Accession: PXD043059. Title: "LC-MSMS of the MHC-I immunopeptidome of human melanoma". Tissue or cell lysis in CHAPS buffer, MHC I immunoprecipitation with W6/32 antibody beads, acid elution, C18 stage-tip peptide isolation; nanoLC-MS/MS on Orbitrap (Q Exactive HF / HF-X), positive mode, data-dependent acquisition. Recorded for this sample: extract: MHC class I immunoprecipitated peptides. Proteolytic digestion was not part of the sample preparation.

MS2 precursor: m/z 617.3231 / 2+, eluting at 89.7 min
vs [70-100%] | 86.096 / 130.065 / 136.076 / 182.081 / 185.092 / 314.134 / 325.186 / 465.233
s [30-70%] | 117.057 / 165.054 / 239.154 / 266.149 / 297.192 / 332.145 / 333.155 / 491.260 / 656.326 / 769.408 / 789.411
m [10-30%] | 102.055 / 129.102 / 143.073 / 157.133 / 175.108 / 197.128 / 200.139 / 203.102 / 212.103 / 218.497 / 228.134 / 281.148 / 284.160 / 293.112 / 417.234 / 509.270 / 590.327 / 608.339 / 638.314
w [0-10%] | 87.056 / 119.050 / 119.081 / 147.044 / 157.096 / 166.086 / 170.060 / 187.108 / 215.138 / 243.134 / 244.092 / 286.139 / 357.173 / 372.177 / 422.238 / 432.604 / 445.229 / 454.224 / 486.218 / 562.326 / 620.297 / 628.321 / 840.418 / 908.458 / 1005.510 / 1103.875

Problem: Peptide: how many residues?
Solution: The peptide has 12 residues.

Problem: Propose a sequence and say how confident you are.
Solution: TTEIPGGLPSVY (confidence 99%)

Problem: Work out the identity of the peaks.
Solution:
immonium Y: 136.076
y1: 182.081
immonium L/I: 86.096
b3-H2O: 314.134
b2-H2O: 185.092
y4: 465.233
internal-IPGG: 325.186
b3: 332.145
b8: 769.408
y8: 789.411
internal-PSV-H2O: 266.149
b7: 656.326
b2: 203.102
y2: 281.148
internal-PSV: 284.160
internal-PGGLPS: 509.270
internal-PGG: 212.103
immonium E: 102.055
b7-H2O: 638.314
a4: 417.234
internal-GGL: 228.134
a2: 175.108
b4: 445.229
internal-EI-CO: 215.138
internal-PGGLP: 422.238
internal-SV: 187.108
internal-EI: 243.134